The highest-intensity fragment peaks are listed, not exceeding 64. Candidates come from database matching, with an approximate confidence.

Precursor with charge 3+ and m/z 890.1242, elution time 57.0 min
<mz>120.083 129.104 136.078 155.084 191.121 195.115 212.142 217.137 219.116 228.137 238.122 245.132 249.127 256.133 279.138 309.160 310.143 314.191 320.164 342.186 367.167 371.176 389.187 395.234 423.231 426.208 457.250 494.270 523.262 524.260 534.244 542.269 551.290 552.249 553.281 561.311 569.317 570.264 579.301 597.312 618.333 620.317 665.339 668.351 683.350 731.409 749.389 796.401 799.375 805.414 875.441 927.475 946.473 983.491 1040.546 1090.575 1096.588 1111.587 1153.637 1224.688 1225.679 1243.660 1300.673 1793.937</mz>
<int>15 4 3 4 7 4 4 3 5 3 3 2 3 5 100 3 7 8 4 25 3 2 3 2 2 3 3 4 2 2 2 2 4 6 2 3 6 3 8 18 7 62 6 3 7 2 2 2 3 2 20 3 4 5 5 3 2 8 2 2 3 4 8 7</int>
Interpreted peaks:
y2 +PY 279.138
y3 +F 426.208
y4 +P 523.262
y5 +P 620.317
y8 +PGT 875.441
y9 +A 946.473
b2 +AF 219.116
b3 +T 320.164
b5 +SY 570.264
b6 +I 683.350
b10 1096.588
b11 +F 1243.660
b12 +G 1300.673
b15++ +PPD 805.414
b17 +LA 1793.937
b4-H2O 389.187
b5-H2O 552.249
b6-H2O 665.339
b15-H2O++ 796.401
a2 191.121
a5 542.269
internal GP 155.084
internal PP 195.115
internal PF-CO 217.137
internal PGT-H2O 238.122
internal PF 245.132
internal FT 249.127
internal PGT 256.133
internal PPD 310.143
internal PPF 342.186
internal GPPD 367.167
internal PPDL 423.231
internal PPDLA 494.270
internal PDLAPG 551.290
internal PGTPPF 597.312
imm. F 120.083
imm. Y 136.078
Suggested sequence: AFTSYIKPTSFGPPDLAPGTPPFPY (0.99)
Mods: none
Molecular formula: C130H182N26O35
Precursor error: +9.2 ppm
Matched intensity: 78%
Cleavages seen: 14 of 24
Protein: Kin of IRRE-like protein 2 (KIRREL2, Q6UWL6)
Residues: 669-693
Organism: Homo sapiens
Measured neutral mass: 2667.351 Da
Residues whose order the peaks leave open: A1-F2, S4-Y5, K7-S10, P13-D15, P18-T20, P24-Y25

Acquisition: The sample was obtained from Homo sapiens. Frag. method: HCD.